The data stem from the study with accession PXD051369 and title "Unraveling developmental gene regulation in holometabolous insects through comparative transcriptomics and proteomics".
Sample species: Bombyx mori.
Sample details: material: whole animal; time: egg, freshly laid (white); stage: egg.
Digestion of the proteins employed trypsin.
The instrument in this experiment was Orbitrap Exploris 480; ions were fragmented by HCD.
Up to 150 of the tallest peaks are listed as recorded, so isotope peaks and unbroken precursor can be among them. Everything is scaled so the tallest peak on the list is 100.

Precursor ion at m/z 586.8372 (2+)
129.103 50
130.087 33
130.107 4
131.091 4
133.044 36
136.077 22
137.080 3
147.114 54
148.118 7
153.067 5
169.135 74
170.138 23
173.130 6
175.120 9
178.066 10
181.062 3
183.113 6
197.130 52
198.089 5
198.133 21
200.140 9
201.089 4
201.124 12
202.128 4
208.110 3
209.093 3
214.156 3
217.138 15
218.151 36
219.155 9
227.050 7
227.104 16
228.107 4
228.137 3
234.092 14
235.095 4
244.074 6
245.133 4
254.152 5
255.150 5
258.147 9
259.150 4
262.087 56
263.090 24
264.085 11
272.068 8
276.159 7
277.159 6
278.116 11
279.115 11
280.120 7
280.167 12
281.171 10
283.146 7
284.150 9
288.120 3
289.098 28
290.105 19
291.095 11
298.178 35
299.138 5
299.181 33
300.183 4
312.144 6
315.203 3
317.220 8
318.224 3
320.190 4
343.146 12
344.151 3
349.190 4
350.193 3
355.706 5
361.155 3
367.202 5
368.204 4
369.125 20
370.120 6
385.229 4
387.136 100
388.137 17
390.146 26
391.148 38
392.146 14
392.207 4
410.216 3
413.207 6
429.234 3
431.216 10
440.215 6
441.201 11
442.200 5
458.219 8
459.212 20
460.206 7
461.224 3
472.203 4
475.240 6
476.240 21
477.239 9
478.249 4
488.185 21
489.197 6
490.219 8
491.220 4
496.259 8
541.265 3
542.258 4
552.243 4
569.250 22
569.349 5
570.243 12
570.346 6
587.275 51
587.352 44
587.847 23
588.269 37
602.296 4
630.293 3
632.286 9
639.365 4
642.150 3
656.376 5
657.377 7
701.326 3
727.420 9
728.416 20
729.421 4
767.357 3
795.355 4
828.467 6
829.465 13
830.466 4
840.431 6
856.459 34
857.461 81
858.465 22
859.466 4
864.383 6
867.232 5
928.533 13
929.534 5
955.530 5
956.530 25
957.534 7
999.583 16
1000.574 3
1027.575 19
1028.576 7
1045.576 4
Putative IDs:
* RAELVSAEVAK | 90%
PTMs: none | Elemental formula: C50H89N15O17 | Calculated monoisotopic mass: 1171.6561 Da | Precursor error: +3.2 ppm | Matched intensity: 15% | Cleavages seen: 6 of 10 | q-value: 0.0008 | Species: Bombyx mori | Observed mass: 1171.660 Da | Residues whose order the peaks leave open: R1-V5
Identified fragments:
y1-H2O: 129.103
y1-NH3: 130.087
y1-H2O 13C: 130.107
y1-NH3 13C: 131.091
y1: 147.114
y1 13C: 148.118
y2-H2O: 200.140
y2-NH3: 201.124
y2-NH3 13C: 202.128
y2: 218.151
y2 13C: 219.155
y3: 317.220
y3 13C: 318.224
y4-NH3: 429.234
b5: 569.349
b6: 656.376
b7: 727.420
a8: 828.467
b8: 856.459
b9: 955.530